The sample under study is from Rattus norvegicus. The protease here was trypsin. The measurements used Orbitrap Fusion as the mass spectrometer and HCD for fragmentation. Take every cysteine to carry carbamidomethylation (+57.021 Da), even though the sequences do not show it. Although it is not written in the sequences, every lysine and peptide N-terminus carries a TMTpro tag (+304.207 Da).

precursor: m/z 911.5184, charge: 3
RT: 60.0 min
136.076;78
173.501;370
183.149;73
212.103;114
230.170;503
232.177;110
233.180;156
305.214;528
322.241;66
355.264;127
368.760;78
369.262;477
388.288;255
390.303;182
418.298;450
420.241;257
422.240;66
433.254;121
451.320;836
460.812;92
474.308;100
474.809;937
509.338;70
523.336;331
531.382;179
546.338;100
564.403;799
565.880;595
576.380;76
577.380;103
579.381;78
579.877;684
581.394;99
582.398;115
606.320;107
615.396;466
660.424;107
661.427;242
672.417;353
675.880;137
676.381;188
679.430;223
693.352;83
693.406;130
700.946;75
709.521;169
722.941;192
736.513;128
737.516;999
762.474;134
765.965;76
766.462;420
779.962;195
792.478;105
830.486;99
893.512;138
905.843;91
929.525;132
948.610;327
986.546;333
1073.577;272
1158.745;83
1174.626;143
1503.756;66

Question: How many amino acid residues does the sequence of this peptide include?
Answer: Number of residues: 17.

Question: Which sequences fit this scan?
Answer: KPNPLANTNTSGYSDLK - secure

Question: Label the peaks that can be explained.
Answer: 136.08 is Y immonium, 212.10 is PN internal, 305.21 is intact tag, 369.26 is b1++, 422.24 is PNPL internal, 451.32 is y1, 474.81 is b3++, 523.34 is b4++, 564.40 is y2, 579.88 is b5++, 615.40 is b6++, 672.42 is b7++, 679.43 is y3, 709.52 is a1, 722.94 is b8++, 737.52 is b1, 766.46 is y4, 779.96 is b9++, 830.49 is b10++, 893.51 is b12-H2O++, 905.84 is parent-NH3+++, 929.53 is y5, 948.61 is b3, 986.55 is y6, 1073.58 is y7, 1158.75 is b5, 1174.63 is y8, 1503.76 is y11